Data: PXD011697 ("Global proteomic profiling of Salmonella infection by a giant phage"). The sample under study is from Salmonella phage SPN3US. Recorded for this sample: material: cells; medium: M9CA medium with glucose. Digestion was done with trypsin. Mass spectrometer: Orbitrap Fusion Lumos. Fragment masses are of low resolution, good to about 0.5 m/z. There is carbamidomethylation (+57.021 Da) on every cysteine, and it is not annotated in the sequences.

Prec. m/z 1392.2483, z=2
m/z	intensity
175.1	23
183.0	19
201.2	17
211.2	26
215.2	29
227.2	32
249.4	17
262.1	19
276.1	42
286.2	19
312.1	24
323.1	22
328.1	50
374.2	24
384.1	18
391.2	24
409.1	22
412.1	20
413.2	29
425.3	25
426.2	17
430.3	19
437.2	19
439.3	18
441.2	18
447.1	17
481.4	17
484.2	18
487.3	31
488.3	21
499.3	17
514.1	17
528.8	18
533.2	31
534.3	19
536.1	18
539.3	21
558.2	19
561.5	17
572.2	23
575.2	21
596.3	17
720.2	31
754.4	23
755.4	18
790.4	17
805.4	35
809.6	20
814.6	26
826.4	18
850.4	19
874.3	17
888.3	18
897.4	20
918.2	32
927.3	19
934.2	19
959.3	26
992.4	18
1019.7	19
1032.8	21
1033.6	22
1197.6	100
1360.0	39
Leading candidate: TLILPEFLVENFGIPPELIDAADTR
Probability: 0.90
Formula: C129H203N29O39; Precursor mass error: +1.0 ppm; Intensity explained: 27%; Cleavages seen: 10 of 24; From protein: Uncharacterized protein (SPN3US_0018, G5DEB1); Protein's organism: Salmonella phage; Residues the ladder does not order: T1-L2, P5-F7, L8-I14, P15-E17, L18-D20
Fragment annotation: y11 (1197.6) | b3 (328.1) | y2 (276.1) | y5 (533.2) | a4 (413.2) | b2 (215.2) | b7 (814.6) | y3-NH3 (374.2) | y3 (391.2) | y1 (175.1) | b4 (441.2) | y8 (874.3)